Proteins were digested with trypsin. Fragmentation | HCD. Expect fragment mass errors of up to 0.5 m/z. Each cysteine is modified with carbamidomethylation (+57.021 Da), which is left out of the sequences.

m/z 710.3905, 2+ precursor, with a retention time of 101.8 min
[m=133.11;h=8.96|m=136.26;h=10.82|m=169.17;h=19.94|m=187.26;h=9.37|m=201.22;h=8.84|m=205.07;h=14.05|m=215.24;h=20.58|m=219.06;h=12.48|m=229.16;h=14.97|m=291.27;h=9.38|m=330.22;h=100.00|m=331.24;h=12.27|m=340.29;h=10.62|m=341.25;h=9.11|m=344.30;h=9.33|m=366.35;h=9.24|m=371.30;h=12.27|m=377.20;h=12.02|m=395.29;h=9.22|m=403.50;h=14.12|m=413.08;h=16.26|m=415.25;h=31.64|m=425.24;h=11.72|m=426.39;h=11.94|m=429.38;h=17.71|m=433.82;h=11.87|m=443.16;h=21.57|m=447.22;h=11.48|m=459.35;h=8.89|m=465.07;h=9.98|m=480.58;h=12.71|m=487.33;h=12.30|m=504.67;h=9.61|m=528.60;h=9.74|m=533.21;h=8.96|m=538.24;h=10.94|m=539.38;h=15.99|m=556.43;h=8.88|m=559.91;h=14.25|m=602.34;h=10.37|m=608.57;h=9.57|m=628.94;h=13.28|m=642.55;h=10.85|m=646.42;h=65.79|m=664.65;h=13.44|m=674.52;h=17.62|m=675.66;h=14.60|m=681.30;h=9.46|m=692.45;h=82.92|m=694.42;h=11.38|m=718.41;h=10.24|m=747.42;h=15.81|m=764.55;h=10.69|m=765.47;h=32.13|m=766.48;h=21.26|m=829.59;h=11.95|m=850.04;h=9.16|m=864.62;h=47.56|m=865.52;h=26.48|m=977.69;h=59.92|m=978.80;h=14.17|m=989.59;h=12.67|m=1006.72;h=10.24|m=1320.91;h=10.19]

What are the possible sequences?
VDDIIVFDALTAK
ID confidence: very high, 99%

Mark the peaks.
765.47 -> y7 | 864.62 -> y8 | 977.69 -> y9 | 1320.91 -> y12 | 215.24 -> b2 | 330.22 -> b3 | 443.16 -> b4 | 556.43 -> b5 | 201.22 -> y2-NH3 | 425.24 -> b4-H2O | 187.26 -> a2 | 415.25 -> a4 or y4-NH3 | 865.52 -> y8+i | 978.80 -> y9+i